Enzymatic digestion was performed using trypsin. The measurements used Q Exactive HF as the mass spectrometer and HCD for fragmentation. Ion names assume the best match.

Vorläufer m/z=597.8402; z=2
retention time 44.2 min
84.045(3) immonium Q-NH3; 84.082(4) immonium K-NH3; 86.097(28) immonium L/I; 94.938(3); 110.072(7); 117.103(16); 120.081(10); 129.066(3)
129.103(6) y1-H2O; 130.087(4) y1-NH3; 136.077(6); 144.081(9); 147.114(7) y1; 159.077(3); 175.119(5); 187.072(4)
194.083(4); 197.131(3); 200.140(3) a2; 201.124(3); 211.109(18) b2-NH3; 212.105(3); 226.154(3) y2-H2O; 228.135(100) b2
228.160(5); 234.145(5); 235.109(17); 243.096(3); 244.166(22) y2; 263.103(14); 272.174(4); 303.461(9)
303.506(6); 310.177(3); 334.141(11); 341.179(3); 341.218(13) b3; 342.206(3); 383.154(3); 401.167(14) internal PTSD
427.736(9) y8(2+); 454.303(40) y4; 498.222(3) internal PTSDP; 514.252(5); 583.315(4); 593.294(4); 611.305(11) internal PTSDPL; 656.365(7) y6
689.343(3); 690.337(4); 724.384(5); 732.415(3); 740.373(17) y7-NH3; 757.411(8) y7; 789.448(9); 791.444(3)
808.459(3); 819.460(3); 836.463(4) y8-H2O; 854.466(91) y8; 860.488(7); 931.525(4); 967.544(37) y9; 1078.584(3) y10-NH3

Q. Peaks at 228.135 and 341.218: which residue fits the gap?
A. It works out to 113.083, which fits leucine or isoleucine (L/I) (residue mass 113.084).

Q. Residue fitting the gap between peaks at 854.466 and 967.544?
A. The peaks are 113.078 apart, matching leucine or isoleucine (L/I) with residue mass 113.084.

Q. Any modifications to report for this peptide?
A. The answer is no.

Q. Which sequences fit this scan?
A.
* VQLPTSDPLPK (99%)
Looks chimeric with: DFAAGGISAAVSK [z=2] - y2 at 234.145; b2 at 263.103; b3 at 334.141; y9 at 789.448; y10 at 860.488; y11 at 931.525